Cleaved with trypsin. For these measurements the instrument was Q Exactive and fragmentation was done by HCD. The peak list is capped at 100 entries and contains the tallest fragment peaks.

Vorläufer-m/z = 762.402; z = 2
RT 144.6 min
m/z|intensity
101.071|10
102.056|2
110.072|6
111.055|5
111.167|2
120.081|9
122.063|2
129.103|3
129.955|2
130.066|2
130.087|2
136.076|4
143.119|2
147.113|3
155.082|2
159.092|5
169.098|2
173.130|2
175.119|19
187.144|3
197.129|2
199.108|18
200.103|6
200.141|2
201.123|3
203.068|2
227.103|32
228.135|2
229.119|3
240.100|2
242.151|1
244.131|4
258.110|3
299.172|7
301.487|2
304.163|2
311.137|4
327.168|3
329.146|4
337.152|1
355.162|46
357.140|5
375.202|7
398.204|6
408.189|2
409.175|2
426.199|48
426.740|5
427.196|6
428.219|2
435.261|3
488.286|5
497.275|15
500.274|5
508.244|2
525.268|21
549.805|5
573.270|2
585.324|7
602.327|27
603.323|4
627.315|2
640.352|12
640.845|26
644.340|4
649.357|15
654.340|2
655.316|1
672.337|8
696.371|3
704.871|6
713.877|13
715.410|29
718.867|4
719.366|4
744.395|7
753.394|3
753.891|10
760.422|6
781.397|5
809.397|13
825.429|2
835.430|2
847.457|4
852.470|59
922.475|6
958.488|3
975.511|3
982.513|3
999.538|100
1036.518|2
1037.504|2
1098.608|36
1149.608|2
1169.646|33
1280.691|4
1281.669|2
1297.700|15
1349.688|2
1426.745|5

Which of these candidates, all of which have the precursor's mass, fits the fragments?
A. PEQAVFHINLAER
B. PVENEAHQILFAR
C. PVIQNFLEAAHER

(A)
Count the b and y ions that match: 28 for A, 5 for B and 7 for C.

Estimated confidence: very strong, 99%
Annotation:
101.071  imm Q
102.056  imm E
110.072  imm H
120.081  imm F
175.119  y1
199.108  a2
200.103  internal-QA
200.141  internal-IN-CO
227.103  b2
228.135  internal-IN
240.100  internal-EQ-H2O
258.110  internal-EQ
299.172  internal-QAV
304.163  y2
311.137  internal-EQA-H2O
327.168  a3
329.146  internal-EQA
337.152  b3-H2O
355.162  b3
375.202  y3
398.204  a4
408.189  b4-H2O
409.175  b4-NH3
426.199  b4
426.740  y7++
488.286  y4
497.275  a5
500.274  y8++
508.244  b5-NH3
525.268  b5
549.805  y9++
585.324  y10++
602.327  y5
640.352  y11-H2O++
640.845  y11-NH3++
644.340  a6
649.357  y11++
655.316  b6-NH3
672.337  b6
704.871  y12-H2O++
713.877  y12++
715.410  y6
753.394  parent-H2O++
753.891  parent-NH3++
781.397  a7
809.397  b7
852.470  y7
922.475  b8
982.513  y8-NH3
999.538  y8
1036.518  b9
1098.608  y9
1149.608  b10
1169.646  y10
1297.700  y11
1349.688  b12
1426.745  y12